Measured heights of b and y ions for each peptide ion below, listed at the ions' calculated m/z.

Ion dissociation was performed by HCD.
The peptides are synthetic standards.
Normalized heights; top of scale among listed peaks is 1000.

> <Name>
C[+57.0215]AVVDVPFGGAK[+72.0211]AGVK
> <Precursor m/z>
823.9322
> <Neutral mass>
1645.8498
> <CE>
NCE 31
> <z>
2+
Product m/z & int & ion \\
147.113 & 95 & y1 \\
246.181 & 7 & y2 \\
303.203 & 16 & y3 \\
374.240 & 60 & y4 \\
574.356 & 44 & y5 \\
644.307 & 2 & b6 \\
645.393 & 20 & y6 \\
708.398 & 8 & y14²⁺ \\
759.436 & 63 & y8 \\
906.504 & 51 & y9 \\
1002.471 & 3 & b10 \\
1003.557 & 1000 & y10 \\
1073.508 & 5 & b11 \\
1102.625 & 119 & y11 \\
1217.652 & 152 & y12 \\
1273.625 & 9 & b12 \\
1316.721 & 173 & y13 \\
1401.683 & 7 & b14 \\

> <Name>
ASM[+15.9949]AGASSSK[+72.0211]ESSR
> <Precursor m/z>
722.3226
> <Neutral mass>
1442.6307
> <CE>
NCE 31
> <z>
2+
Product m/z & int & ion \\
159.076 & 162 & b2 \\
175.119 & 1000 & y1 \\
306.112 & 489 & b3 \\
349.183 & 107 & y3 \\
377.149 & 107 & b4 \\
434.170 & 187 & b5 \\
470.223 & 149 & y8²⁺ \\
505.208 & 162 & b6 \\
534.252 & 88 & y10²⁺ \\
548.235 & 136 & b11²⁺ \\
678.342 & 147 & y5 \\
765.374 & 198 & y6 \\
852.406 & 420 & y7 \\
939.438 & 847 & y8 \\
1010.475 & 711 & y9 \\
1067.496 & 810 & y10 \\
1138.533 & 609 & y11 \\

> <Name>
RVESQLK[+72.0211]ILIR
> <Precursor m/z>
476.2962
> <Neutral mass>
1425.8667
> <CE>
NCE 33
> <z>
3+
Product m/z & int & ion \\
175.119 & 431 & y1 \\
256.177 & 30 & b2 \\
288.203 & 194 & y2 \\
357.747 & 26 & y5²⁺ \\
385.219 & 153 & b3 \\
401.287 & 533 & y3 \\
472.251 & 106 & b4 \\
514.371 & 1000 & y4 \\
600.310 & 507 & b5 \\
713.394 & 414 & b6 \\
714.487 & 565 & y5 \\
827.571 & 200 & y6 \\
913.510 & 125 & b7 \\
1026.594 & 18 & b8 \\

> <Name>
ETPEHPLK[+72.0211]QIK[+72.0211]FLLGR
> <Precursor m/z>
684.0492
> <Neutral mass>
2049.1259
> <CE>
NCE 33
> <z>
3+
Product m/z & int & ion \\
175.119 & 146 & y1 \\
231.098 & 104 & b2 \\
232.140 & 272 & y2 \\
345.224 & 272 & y3 \\
346.156 & 47 & b6²⁺ \\
403.250 & 47 & y6²⁺ \\
458.309 & 338 & y4 \\
459.792 & 25 & y7²⁺ \\
594.252 & 54 & b5 \\
605.377 & 1000 & y5 \\
623.880 & 33 & y9²⁺ \\
728.948 & 65 & y11²⁺ \\
797.477 & 102 & y12²⁺ \\
804.389 & 101 & b7 \\
805.493 & 891 & y6 \\
910.525 & 282 & y14²⁺ \\
918.577 & 381 & y7 \\
1004.505 & 63 & b8 \\
1046.636 & 257 & y8 \\
1132.563 & 110 & b9 \\
1245.647 & 158 & b10 \\
1246.752 & 66 & y9 \\
1359.836 & 62 & y10 \\
1456.889 & 380 & y11 \\

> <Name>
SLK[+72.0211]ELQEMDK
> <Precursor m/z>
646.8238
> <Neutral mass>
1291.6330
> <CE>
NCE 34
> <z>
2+
Product m/z & int & ion \\
147.113 & 273 & y1 \\
201.123 & 318 & b2 \\
262.140 & 357 & y2 \\
393.180 & 343 & y3 \\
401.239 & 509 & b3 \\
522.223 & 374 & y4 \\
530.282 & 59 & b4 \\
546.766 & 192 & y8²⁺ \\
643.366 & 19 & b5 \\
650.281 & 321 & y5 \\
763.365 & 748 & y6 \\
892.408 & 1000 & y7 \\
900.467 & 32 & b7 \\
1092.524 & 828 & y8 \\

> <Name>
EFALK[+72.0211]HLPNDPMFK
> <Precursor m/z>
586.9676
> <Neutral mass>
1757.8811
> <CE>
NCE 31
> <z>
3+
Product m/z & int & ion \\
147.113 & 163 & y1 \\
261.641 & 38 & y4²⁺ \\
277.118 & 88 & b2 \\
294.181 & 246 & y2 \\
319.154 & 4 & y5²⁺ \\
348.155 & 27 & b3 \\
376.176 & 57 & y6²⁺ \\
399.711 & 3 & b6²⁺ \\
424.702 & 105 & y7²⁺ \\
425.222 & 77 & y3 \\
504.779 & 1 & b8²⁺ \\
522.274 & 1000 & y4 \\
549.774 & 94 & y9²⁺ \\
637.301 & 103 & y5 \\
649.832 & 215 & y10²⁺ \\
661.356 & 7 & b5 \\
706.374 & 84 & y11²⁺ \\
741.892 & 98 & y12²⁺ \\
751.344 & 53 & y6 \\
798.414 & 13 & b6 \\
815.427 & 32 & y13²⁺ \\
848.397 & 457 & y7 \\
911.499 & 8 & b7 \\
961.481 & 181 & y8 \\
1098.540 & 61 & y9 \\
1298.656 & 2 & y10 \\

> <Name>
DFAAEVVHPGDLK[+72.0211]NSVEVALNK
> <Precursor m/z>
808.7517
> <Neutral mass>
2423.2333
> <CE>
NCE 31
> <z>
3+
Product m/z & int & ion \\
147.113 & 47 & y1 \\
261.156 & 280 & y2 \\
263.103 & 1000 & b2 \\
334.140 & 641 & b3 \\
374.240 & 98 & y3 \\
405.177 & 109 & b4 \\
445.277 & 183 & y4 \\
512.248 & 6 & b10²⁺ \\
534.219 & 78 & b5 \\
544.345 & 71 & y5 \\
587.327 & 14 & y10²⁺ \\
633.288 & 22 & b6 \\
673.388 & 158 & y6 \\
726.362 & 3 & b13²⁺ \\
732.356 & 17 & b7 \\
772.456 & 91 & y7 \\
778.420 & 122 & y14²⁺ \\
826.899 & 4 & b15²⁺ \\
846.949 & 110 & y15²⁺ \\
859.488 & 93 & y8 \\
869.415 & 39 & b8 \\
876.434 & 2 & b16²⁺ \\
946.018 & 130 & y17²⁺ \\
973.531 & 159 & y9 \\
1010.539 & 256 & y18²⁺ \\
1046.058 & 296 & y19²⁺ \\
1081.576 & 172 & y20²⁺ \\
1139.571 & 24 & b21²⁺ \\
1173.647 & 29 & y10 \\
1251.600 & 35 & b12 \\
1286.731 & 14 & y11 \\
1451.717 & 41 & b13 \\
1458.780 & 49 & y13 \\
1555.833 & 222 & y14 \\
1692.891 & 26 & y15 \\
1791.960 & 16 & y16 \\

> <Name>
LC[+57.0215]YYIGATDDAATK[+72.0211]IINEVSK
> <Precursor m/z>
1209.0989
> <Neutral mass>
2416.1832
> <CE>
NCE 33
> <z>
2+
Product m/z & int & ion \\
147.113 & 600 & y1 \\
234.145 & 323 & y2 \\
576.299 & 906 & y5 \\
689.383 & 901 & y6 \\
802.467 & 793 & y7 \\
1103.631 & 562 & y9 \\
1647.844 & 403 & y15 \\
1704.865 & 1000 & y16 \\
1817.949 & 351 & y17 \\

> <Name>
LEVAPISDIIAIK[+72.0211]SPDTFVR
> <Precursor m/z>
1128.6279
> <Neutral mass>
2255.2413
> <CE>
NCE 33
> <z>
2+
Product m/z & int & ion \\
175.119 & 149 & y1 \\
243.134 & 927 & b2 \\
274.187 & 29 & y2 \\
342.202 & 456 & b3 \\
413.239 & 138 & b4 \\
421.256 & 54 & y3 \\
510.292 & 70 & b5 \\
522.303 & 497 & y4 \\
623.376 & 35 & b6 \\
637.330 & 35 & y5 \\
710.408 & 230 & b7 \\
734.383 & 341 & y6 \\
821.415 & 640 & y7 \\
825.435 & 59 & b8 \\
922.512 & 14 & y16²⁺ \\
938.519 & 58 & b9 \\
1021.531 & 812 & y8 \\
1051.603 & 24 & b10 \\
1122.641 & 22 & b11 \\
1134.615 & 548 & y9 \\
1205.652 & 1000 & y10 \\
1235.725 & 4 & b12 \\
1318.737 & 662 & y11 \\
1431.821 & 216 & y12 \\
1546.848 & 162 & y13 \\
1633.880 & 302 & y14 \\
1746.964 & 50 & y15 \\
1844.016 & 351 & y16 \\
1915.053 & 30 & y17 \\

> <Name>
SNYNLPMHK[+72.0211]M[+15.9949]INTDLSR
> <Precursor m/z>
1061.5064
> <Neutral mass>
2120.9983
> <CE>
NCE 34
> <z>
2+
Product m/z & int & ion \\
175.119 & 626 & y1 \\
202.082 & 1000 & b2 \\
365.146 & 462 & b3 \\
375.235 & 715 & y3 \\
479.188 & 531 & b4 \\
592.273 & 312 & b5 \\
705.353 & 350 & y6 \\
765.874 & 287 & y12²⁺ \\
818.437 & 239 & y7 \\
879.437 & 252 & y14²⁺ \\
1165.588 & 245 & y9 \\
1530.740 & 706 & y12 \\